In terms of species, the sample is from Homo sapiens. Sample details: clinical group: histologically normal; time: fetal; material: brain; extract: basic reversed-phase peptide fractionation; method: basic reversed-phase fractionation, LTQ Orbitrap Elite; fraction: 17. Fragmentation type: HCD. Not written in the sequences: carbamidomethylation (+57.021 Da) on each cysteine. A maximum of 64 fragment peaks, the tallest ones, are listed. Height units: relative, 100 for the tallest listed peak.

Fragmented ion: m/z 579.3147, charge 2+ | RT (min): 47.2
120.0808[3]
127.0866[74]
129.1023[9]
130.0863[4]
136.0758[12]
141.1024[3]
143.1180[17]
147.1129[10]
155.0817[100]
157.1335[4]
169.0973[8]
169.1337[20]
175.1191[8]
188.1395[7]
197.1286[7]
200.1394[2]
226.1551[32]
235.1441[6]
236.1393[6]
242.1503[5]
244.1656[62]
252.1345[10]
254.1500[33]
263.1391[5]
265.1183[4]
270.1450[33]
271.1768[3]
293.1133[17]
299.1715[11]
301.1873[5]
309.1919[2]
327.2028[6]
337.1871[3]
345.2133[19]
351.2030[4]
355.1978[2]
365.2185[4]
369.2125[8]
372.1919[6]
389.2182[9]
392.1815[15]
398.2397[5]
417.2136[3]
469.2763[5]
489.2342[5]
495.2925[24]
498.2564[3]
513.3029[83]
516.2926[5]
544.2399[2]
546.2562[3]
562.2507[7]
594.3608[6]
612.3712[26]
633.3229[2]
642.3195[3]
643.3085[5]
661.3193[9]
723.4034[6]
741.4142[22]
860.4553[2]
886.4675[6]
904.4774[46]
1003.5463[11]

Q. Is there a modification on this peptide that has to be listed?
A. No, none to report.

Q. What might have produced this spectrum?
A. GPVYEVPATPK
Posterior probability: 99%
Alternative assignments: none found

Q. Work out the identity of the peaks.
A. b2 at 155.0817 | y5 at 513.3029 | a2 at 127.0866 | y2 at 244.1656 | y8 at 904.4774 | internal-PAT at 270.1450 | b3 at 254.1500 | a3 at 226.1551 | y6 at 612.3712 | y5-18 at 495.2925 | y7 at 741.4142 | internal-PV-28 at 169.1337 | y3 at 345.2133 | internal-YE at 293.1133 | internal-VYE at 392.1815 | immonium Y at 136.0758 | y9 at 1003.5463 | internal-PAT-18 at 252.1345 | y1 at 147.1129 | y1-18 at 129.1023 | a4 at 389.2182 | internal-PA at 169.0973 | internal-VPAT at 369.2125 | internal-PV at 197.1286 | y7-18 at 723.4034 | y3-18 at 327.2028 | y6-18 at 594.3608 | y8-18 at 886.4675 | internal-VY-28 at 235.1441 | b3-18 at 236.1393 | y4-18 at 398.2397 | internal-PVYE at 489.2342 | internal-VY at 263.1391 | internal-YE-28 at 265.1183 | y1-17 at 130.0863 | b5 at 546.2562 | internal-PA-28 at 141.1024 | b4 at 417.2136

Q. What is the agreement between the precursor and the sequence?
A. Calculated m/z: 579.3137; error: +1.7 ppm.

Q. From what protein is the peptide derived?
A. Dihydropyrimidinase-related protein 1 (CRMP1, Q14194), residues 501 to 511.

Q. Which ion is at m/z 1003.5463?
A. mz=1003.5463; ion=y9; description=the last 9 residues (VYEVPATPK), charge 1+

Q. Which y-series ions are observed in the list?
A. y1, y2, y3, y5, y6, y7, y8 and y9.